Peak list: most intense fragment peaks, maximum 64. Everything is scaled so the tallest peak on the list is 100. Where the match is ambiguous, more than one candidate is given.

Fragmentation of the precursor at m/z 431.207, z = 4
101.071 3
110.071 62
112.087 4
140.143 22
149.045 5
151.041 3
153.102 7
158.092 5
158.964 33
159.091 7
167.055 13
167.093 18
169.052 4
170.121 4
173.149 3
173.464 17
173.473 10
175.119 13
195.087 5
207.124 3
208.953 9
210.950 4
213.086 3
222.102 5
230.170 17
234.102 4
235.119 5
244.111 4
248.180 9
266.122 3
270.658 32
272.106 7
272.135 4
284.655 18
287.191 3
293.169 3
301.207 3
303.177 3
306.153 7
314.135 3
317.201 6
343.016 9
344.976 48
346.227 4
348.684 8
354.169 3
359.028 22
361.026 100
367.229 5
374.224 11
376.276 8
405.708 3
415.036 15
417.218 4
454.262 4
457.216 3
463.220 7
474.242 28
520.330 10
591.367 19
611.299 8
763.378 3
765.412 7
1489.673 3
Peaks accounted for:
| m/z | ion |
|---|---|
| 175.12 | y1 +R |
| 417.22 | y3 +QN |
| 474.24 | y4 +G |
| 611.30 | y5 +H |
| 306.15 | y5 2+ |
| 317.20 | b1 +[TMT6plex]-S |
| 374.22 | b2 +G |
| 284.66 | b3 2+ +H[Carbamidomethyl] |
| 348.68 | b4 2+ +Q |
| 405.71 | b5 2+ +N |
| 463.22 | b6 2+ +D |
| 158.09 | y1-NH3 |
| 272.14 | y2-NH3 |
| 457.22 | y4-NH3 |
| 346.23 | a2 |
| 101.07 | Imm-Q |
| 110.07 | Imm-H |
| 112.09 | Imm-R-NH3 |
| 159.09 | Imm-W |
| 230.17 | intact tag |
Assignment: [TMT6plex]-SGH[Carbamidomethyl]QNDWHGQNR (prob. 90%)
Modifications: a TMT 6/10/11-plex tag on the N-terminus and carbamidomethylation on H3; Explained intensity: 30%; Bonds covered: 10 of 11; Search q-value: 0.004; Precursor neutral mass: 1720.799 Da; Residues the ladder does not order: Q10-N11

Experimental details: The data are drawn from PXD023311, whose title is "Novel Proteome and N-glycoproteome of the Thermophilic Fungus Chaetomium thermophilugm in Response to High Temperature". Biological source: Thermochaetoides thermophila. Recorded for this sample: strain: CGMCC 3.17990; material: mycelium; medium: CCM medium; time: 3 days growth; temperature: 30, 50 and 55 °C mixed in one TMT set; fraction: 4. The enzyme used for digestion was trypsin. The spectra come from Q Exactive Plus, and fragmentation was by HCD.